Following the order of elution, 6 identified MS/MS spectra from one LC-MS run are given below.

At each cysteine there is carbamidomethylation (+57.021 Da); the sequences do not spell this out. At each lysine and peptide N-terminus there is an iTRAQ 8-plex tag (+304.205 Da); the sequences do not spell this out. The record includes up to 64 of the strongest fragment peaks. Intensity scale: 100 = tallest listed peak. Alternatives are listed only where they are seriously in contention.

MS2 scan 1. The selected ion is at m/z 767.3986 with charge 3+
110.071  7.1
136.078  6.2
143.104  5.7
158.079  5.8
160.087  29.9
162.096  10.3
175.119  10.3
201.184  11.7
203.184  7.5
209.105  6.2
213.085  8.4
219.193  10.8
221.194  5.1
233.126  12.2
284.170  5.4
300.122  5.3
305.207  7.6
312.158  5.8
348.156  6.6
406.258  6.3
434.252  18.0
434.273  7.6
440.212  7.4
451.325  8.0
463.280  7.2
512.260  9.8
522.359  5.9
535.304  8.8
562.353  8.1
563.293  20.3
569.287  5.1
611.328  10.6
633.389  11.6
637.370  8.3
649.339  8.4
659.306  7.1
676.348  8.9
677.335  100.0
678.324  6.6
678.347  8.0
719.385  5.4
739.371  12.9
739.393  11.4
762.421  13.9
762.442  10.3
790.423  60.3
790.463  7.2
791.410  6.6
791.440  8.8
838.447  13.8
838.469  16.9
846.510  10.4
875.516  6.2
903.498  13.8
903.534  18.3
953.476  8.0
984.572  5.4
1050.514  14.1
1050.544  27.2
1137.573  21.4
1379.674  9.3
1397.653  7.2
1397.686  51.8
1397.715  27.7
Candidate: EENLIPYSPDVQVHAER (99%)
Formula: C94[13C]7H158N27[15N]O33
Calculated mass: 2299.1751 Da
Precursor error: -0.5 ppm
Fragment matches: 110.071 is immonium H; 136.078 is immonium Y; 175.119 is y(1); 209.105 is int. HA; 300.122 is int. SPD; 312.158 is int. PDV; 348.156 is int. PYS; 406.258 is a(1); 434.252 is b(1); 440.212 is int. PDVQ; 512.260 is y(4); 535.304 is a(2); 563.293 is b(2); 569.287 is y(10)++; 611.328 is y(5); 649.339 is a(3); 659.306 is int. PYSPDV; 677.335 is b(3); 739.393 is y(6); 790.423 is b(4); 838.447 is y(7); 875.516 is a(5); 903.498 is b(5); 953.476 is y(8); 1050.544 is y(9); 1137.573 is y(10); 1379.674 is y(12)-H2O; 1397.686 is y(12)

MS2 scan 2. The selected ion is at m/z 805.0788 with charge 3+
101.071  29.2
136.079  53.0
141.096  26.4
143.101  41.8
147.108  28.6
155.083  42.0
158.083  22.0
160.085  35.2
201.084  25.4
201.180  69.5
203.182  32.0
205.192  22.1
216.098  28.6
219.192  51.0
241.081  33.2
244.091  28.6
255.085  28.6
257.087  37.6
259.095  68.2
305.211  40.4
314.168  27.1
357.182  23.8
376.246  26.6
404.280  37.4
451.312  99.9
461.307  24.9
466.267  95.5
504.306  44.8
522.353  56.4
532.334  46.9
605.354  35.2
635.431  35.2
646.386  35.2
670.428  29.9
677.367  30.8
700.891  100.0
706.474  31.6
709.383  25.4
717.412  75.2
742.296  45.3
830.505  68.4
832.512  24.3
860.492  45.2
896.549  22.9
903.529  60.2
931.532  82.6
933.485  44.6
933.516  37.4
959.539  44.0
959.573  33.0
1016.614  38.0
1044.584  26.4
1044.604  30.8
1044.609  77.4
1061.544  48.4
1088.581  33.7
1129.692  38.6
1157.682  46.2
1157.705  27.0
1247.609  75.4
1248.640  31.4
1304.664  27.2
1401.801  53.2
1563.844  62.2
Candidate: RAEAQALLQDYVSTQSAEE (90%)
Formula: C95[13C]7H165N28[15N]O38
Calculated mass: 2412.2076 Da
Precursor error: +2.9 ppm
Fragment matches: 101.071 is immonium Q; 136.079 is immonium Y; 259.095 is y(2)-H2O; 305.211 is intact tag; 461.307 is b(1); 466.267 is b(6)++; 700.891 is b(10)++; 860.492 is b(5); 903.529 is a(6); 931.532 is b(6); 1016.614 is a(7); 1044.609 is b(7); 1129.692 is a(8); 1157.705 is b(8); 1563.844 is b(11)

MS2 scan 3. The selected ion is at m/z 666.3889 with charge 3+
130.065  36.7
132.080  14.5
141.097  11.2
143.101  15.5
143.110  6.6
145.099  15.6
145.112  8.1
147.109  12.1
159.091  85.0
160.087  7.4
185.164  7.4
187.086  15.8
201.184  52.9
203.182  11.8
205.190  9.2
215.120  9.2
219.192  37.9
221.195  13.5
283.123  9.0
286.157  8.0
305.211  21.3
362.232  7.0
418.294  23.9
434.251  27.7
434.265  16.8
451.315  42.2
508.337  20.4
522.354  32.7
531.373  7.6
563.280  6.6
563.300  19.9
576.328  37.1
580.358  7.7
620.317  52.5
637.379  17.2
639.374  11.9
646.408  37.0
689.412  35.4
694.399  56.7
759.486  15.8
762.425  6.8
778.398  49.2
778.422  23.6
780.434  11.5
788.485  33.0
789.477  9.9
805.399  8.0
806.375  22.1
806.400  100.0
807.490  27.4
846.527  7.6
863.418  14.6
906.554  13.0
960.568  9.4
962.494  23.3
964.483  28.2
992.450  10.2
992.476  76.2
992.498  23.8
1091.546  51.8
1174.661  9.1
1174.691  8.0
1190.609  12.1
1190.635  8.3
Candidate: ILDISNVDLAMGK (99%)
Formula: C74[13C]14H153N21[15N]2O26S
Calculated mass: 1996.1488 Da
Precursor error: -2.0 ppm
Fragment matches: 305.211 is intact tag; 418.294 is b(1); 451.315 is y(1); 508.337 is y(2); 531.373 is b(2); 576.328 is y(8)++; 639.374 is y(3); 646.408 is b(3); 759.486 is b(4); 846.527 is b(5); 960.568 is b(6); 1174.661 is b(8)

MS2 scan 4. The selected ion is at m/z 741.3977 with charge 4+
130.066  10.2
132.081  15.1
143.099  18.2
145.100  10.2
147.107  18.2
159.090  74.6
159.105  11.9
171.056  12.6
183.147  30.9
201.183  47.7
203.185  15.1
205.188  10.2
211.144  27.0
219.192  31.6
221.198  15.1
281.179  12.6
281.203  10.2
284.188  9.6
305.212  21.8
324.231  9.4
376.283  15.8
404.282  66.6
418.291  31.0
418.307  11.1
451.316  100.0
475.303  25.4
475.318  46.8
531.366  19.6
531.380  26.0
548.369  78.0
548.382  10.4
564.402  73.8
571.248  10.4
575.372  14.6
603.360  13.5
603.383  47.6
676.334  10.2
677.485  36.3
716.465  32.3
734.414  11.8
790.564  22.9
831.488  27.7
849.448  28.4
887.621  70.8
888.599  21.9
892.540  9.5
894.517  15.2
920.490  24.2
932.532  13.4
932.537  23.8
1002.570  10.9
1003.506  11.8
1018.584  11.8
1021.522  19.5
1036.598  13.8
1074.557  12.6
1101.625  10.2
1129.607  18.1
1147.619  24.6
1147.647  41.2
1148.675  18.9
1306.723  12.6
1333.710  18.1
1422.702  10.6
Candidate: VAMQDATAQMAM(+15.99)LQFISSGLPK (85%)
Formula: C115[13C]14H216N32[15N]2O38S3
Calculated mass: 2961.5587 Da
Precursor error: +1.0 ppm
Fragment matches: 305.212 is intact tag; 376.283 is a(1); 404.282 is b(1); 451.316 is y(1); 475.318 is b(2); 548.369 is y(2); 734.414 is b(4); 849.448 is b(5); 892.540 is y(6); 920.490 is b(6); 1003.506 is b(7)-H2O; 1021.522 is b(7); 1074.557 is b(8)-H2O; 1422.702 is b(11)
Probable co-eluting peptide: VAQLDTSQWPLLLK, charge 3, m/z 740.78; its peaks: 564.402 is y(2); 677.485 is y(3); 716.465 is b(4); 790.564 is y(4); 831.488 is b(5); 887.621 is y(5); 932.537 is b(6); 1147.619 is b(8); 1333.710 is b(9)

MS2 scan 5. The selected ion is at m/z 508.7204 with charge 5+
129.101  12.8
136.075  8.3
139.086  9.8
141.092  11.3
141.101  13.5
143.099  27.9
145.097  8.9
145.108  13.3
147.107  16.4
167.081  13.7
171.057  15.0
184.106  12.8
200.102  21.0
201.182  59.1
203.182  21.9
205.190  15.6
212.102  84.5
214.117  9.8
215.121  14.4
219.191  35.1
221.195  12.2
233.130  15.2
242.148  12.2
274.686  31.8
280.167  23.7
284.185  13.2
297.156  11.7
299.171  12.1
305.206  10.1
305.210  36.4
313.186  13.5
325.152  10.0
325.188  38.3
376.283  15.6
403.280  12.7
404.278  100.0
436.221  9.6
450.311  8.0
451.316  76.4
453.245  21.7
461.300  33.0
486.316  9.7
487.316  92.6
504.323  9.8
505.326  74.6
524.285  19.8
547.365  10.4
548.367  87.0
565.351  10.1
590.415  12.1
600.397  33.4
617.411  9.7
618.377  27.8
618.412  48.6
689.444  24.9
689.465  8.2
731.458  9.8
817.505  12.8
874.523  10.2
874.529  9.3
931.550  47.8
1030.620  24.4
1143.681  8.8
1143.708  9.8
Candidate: VTIAQGGVLPNIQAVLLPK (99%)
Formula: C103[13C]14H203N29[15N]2O30
Calculated mass: 2538.5723 Da
Precursor error: -2.6 ppm
Fragment matches: 184.106 is int. PN-CO; 200.102 is int. AQ; 212.102 is int. PN; 214.117 is int. GGV; 242.148 is int. IQ; 274.686 is y(2)++; 299.171 is int. QAV; 305.210 is intact tag; 313.186 is int. IAQ; 325.188 is int. LPN; 376.283 is a(1); 404.278 is b(1); 451.316 is y(1); 453.245 is int. PNIQ; 487.316 is b(2)-H2O; 505.326 is b(2); 548.367 is y(2); 590.415 is a(3); 600.397 is b(3)-H2O; 618.412 is b(3); 689.444 is b(4); 817.505 is b(5); 874.529 is b(6); 931.550 is b(7); 1030.620 is b(8); 1143.708 is b(9)

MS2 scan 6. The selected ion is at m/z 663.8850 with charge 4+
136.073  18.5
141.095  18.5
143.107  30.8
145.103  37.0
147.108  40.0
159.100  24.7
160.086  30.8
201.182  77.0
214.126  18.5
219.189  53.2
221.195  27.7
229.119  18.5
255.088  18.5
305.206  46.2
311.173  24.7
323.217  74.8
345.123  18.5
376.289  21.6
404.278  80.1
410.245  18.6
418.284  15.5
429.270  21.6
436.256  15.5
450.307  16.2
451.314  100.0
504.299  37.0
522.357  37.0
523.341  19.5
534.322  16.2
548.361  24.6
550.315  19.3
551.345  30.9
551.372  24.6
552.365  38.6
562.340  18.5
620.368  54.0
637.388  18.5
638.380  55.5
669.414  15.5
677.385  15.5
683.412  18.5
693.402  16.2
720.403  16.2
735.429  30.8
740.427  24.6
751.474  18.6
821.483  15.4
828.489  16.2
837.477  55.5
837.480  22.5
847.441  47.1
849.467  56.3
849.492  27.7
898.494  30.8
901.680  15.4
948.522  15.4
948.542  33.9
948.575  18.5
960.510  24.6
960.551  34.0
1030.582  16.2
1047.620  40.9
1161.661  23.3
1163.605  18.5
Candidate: VFSPNVVNLTLVDLPGMTK (99%)
Formula: C107[13C]14H202N28[15N]2O33S
Calculated mass: 2651.5182 Da
Precursor error: -2.7 ppm
Fragment matches: 311.173 is int. PNV; 376.289 is a(1); 404.278 is b(1); 410.245 is y(5)-H2O++; 451.314 is y(1); 551.345 is b(2); 552.365 is y(2); 620.368 is b(3)-H2O; 638.380 is b(3); 683.412 is y(3); 735.429 is b(4); 740.427 is y(4); 821.483 is a(5); 837.480 is y(5); 849.467 is b(5); 948.542 is b(6); 1030.582 is b(7)-NH3; 1047.620 is b(7); 1161.661 is b(8)

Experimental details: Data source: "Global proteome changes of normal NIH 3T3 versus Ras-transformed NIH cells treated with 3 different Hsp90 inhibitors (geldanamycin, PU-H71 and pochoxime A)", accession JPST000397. organism=Mus musculus. Experimental condition: material: cultured fibroblast cells; time: 24 h treatment; medium: DMEM with 10% fetal bovine serum; mixed in run: normal NIH-3T3 and Ras-transformed NIH-3T3 cells treated with vehicle (DMSO), geldanamycin, PU-H71 or pochoxime A. Cleaved with trypsin. Measurements were performed with TripleTOF 5600 as the instrument.